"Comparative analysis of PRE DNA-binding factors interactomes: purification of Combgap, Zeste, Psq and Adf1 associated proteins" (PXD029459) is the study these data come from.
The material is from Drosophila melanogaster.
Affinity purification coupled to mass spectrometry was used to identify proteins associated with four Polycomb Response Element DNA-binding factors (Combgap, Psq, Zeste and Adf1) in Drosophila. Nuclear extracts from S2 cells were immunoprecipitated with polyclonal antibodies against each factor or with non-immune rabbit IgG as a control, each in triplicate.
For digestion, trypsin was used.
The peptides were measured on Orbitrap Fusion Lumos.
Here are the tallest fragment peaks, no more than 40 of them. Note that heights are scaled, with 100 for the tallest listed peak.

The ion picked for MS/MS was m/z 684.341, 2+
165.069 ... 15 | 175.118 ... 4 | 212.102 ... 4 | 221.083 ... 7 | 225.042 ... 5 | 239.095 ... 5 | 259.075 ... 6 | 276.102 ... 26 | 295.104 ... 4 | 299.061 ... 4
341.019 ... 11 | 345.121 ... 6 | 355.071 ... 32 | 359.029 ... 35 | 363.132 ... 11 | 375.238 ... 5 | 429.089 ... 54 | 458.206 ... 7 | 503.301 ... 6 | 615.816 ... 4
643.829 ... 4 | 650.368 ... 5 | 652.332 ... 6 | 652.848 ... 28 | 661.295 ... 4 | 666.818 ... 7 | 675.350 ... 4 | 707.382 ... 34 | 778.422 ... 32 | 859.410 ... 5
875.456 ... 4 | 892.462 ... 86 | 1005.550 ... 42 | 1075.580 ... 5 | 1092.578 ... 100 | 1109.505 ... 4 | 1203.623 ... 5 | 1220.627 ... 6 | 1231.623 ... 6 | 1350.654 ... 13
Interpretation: M[+15.9949]QSINAGFQSLR, 0.99
Theoretical neutral mass: 1366.6663 Da; Backbone bonds with an ion: 10 of 11; Protein: Activator protein 4 (crp, Q9V406); Observed mass: 1366.667 Da
Labelled peaks: [(175.12, "y(1)+"), (212.10, "b(2)-CH4SO+"), (259.08, "b(2)-NH3+"), (276.10, "b(2)+"), (345.12, "b(3)-H2O+"), (363.13, "b(3)+"), (375.24, "y(3)+"), (458.21, "b(4)-H2O+"), (503.30, "y(4)+"), (650.37, "y(5)+"), (661.30, "b(6)+"), (707.38, "y(6)+"), (778.42, "y(7)+"), (892.46, "y(8)+"), (1005.55, "y(9)+"), (1092.58, "y(10)+"), (1203.62, "y(11)-NH3+"), (1220.63, "y(11)+")]